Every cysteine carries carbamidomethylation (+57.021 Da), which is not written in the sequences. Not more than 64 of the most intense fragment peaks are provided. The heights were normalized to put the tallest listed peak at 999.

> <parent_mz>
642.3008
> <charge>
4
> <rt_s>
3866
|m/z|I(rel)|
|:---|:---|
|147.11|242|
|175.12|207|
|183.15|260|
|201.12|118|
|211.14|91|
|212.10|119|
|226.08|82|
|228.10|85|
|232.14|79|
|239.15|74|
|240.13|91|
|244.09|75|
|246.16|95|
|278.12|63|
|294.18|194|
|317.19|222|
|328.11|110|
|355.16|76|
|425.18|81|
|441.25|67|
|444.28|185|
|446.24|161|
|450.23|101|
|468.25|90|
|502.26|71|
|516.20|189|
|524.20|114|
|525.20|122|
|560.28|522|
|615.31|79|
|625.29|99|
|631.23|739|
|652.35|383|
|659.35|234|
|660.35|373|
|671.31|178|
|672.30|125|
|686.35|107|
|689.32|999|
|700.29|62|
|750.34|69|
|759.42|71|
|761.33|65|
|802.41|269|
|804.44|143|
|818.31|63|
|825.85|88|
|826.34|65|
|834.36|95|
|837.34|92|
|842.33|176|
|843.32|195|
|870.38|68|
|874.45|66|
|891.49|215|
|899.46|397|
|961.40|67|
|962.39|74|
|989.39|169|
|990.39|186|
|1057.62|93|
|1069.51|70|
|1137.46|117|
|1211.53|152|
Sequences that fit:
1. QKDIFAM[Oxidation]DDKSENEPIENEAAR - 0.90
Formula: C106H168N30O42S | Monoisotopic mass: 2565.1653 Da | Precursor error: +3.4 ppm | Share of listed intensity explained: 39% | Bond coverage: 8 of 21 | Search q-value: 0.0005 | Precursor neutral mass: 2565.174 Da | Residues whose order the peaks leave open: Q1-E14
Marked peaks:
- y1, 175.12
- y2, 246.16
- y3, 317.19
- y4, 446.24
- y5, 560.28
- y6, 689.32
- y7, 802.41
- y8, 899.46
- y8(2+), 450.23
- b14(2+), 834.36
- y6-18, 671.31
- y6-17, 672.30
- b2-18, 239.15
- b2-17, 240.13
- b3-17, 355.16
- b4-17, 468.25
- b5-17, 615.31
- b6-17, 686.35
- b13-17(2+), 761.33
- b14-17(2+), 825.85

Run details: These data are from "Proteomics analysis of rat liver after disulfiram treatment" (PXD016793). The sample material stems from Rattus norvegicus. Sample conditions: strain: Sprague-Dawley; material: liver; treatment: none (standard diet alone); dose: 0 mg/kg body weight; medium: standard diet; time: 12 weeks. The sample was digested using trypsin. Fragmentation: HCD; instrument: Q Exactive.